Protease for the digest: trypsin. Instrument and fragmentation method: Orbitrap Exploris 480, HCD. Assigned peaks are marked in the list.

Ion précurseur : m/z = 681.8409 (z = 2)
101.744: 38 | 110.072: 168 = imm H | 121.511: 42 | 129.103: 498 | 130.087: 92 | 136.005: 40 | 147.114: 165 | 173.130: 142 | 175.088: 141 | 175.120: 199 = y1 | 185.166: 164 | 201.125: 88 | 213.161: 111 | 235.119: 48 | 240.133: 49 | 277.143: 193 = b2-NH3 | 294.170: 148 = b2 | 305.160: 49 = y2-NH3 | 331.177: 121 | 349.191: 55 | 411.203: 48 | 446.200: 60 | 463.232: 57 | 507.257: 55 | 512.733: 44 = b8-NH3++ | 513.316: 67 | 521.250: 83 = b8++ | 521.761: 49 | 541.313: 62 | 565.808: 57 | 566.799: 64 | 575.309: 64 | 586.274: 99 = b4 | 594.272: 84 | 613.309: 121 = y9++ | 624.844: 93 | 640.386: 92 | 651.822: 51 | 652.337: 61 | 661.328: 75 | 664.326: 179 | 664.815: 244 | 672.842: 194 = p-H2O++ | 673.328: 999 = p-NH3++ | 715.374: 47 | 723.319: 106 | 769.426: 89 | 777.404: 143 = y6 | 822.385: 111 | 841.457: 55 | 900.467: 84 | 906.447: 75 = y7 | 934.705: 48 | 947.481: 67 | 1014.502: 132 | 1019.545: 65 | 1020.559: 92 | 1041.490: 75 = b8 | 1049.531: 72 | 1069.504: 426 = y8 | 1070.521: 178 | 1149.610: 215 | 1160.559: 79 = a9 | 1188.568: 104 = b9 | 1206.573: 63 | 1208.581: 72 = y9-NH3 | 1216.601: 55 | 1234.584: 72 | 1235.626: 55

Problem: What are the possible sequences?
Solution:
1. HRYEVNNQFR [99%]